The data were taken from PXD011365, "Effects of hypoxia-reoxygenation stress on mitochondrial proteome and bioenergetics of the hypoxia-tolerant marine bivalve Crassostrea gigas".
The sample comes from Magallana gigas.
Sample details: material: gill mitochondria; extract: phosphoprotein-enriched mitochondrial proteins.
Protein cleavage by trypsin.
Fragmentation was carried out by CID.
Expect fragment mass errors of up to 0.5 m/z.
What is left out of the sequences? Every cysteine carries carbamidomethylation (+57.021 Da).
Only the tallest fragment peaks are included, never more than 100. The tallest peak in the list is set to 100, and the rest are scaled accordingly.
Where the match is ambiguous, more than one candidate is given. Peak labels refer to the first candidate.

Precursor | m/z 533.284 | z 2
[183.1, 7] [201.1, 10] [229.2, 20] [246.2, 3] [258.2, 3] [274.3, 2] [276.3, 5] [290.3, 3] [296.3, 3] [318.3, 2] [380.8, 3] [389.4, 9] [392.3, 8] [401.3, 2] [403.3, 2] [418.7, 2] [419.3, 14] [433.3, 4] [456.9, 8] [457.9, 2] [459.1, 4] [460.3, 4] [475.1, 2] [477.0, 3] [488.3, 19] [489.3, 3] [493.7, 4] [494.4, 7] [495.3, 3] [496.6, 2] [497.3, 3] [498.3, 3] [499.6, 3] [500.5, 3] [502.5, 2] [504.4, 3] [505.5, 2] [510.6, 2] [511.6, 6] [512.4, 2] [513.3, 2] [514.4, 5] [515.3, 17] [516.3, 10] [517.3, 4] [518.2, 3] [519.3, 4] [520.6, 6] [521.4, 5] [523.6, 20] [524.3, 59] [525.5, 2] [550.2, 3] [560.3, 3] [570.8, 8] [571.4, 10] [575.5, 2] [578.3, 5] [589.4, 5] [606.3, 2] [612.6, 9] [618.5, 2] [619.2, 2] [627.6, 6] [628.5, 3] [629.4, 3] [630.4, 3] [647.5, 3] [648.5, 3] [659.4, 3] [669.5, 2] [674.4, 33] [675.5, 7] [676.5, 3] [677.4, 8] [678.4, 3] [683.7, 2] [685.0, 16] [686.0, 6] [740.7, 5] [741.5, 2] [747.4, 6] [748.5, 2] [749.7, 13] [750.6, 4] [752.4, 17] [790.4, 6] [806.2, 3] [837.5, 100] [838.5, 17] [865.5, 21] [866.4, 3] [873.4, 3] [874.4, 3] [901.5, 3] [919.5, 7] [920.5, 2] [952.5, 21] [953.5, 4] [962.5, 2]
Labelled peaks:
| m/z | ion |
|---|---|
| 837.5 | y_6 |
| 524.3 | prec-H2O^2+ |
| 674.4 | y_5 |
| 952.5 | y_7 |
| 229.2 | b_2 |
| 488.3 | y_4 |
| 838.5 | y_6 isotope |
| 419.3 | y_6^2+ |
| 201.1 | a_2 |
| 389.4 | y_3 |
| 677.4 | b_5 |
| 392.3 | b_3 |
| 919.5 | b_7 |
| 675.5 | y_5 isotope |
| 790.4 | b_6 |
| 276.3 | y_2 |
| 578.3 | b_4 |
| 953.5 | y_7 isotope |
| 489.3 | y_4 isotope |
| 560.3 | b_4-H2O |
| 678.4 | b_5 isotope |
| 659.4 | b_5-H2O |
| 901.5 | b_7-H2O |
| 258.2 | y_2-H2O |
| 920.5 | b_7 isotope |
Sequence: LDYWVLEK (99%)
PTMs: none; Cleavages seen: 7 of 7; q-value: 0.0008; Observed mass: 1064.553 Da; Residues whose order the peaks leave open: none